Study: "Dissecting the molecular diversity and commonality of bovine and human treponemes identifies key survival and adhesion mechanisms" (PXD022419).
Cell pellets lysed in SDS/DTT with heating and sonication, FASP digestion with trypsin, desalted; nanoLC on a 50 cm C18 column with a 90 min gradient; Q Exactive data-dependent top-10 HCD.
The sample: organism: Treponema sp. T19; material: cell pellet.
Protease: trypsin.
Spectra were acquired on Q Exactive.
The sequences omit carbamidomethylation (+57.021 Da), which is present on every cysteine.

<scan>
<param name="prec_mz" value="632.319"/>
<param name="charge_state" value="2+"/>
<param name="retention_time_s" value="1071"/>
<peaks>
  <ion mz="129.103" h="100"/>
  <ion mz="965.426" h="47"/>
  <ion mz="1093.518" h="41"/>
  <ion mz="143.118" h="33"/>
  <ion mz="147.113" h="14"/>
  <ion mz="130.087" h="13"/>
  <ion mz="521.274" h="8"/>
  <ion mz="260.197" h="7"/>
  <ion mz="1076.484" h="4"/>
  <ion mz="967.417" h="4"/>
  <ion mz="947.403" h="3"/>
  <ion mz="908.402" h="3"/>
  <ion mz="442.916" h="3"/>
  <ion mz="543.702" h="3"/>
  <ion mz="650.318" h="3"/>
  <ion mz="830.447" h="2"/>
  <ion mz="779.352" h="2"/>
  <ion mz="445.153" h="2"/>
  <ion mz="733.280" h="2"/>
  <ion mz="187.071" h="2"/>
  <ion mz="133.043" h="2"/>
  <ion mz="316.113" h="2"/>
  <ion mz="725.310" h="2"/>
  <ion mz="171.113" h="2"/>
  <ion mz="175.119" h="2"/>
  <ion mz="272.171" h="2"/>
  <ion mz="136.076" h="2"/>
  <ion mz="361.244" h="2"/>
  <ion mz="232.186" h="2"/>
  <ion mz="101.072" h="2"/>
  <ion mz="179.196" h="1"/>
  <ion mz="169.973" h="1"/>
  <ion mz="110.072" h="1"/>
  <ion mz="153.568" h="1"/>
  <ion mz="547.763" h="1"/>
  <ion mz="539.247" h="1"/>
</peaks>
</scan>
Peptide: AVKGEEECTIK
Reliability: 99%
Not ruled out: nothing close
Modified residues: only the fixed ones
Share of listed intensity explained: 89%
Cleavages seen: 9 of 10
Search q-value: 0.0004
Neutral mass: 1262.623 Da
Order taken from the database: A1-V2
Peaks accounted for:
* 147.113 = y1 +K
* 260.197 = y2 +I
* 361.244 = y3 +T
* 521.274 = y4 +C
* 650.318 = y5 +E
* 779.352 = y6 +E
* 908.402 = y7 +E
* 965.426 = y8 +G
* 1093.518 = y9 +K
* 171.113 = b2 +AV
* 129.103 = y1-H2O
* 130.087 = y1-NH3
* 1076.484 = y9-NH3
* 143.118 = a2
* 187.071 = internal GE
* 316.113 = internal GEE
* 445.153 = internal GEEE
* 133.043 = immonium C(cam)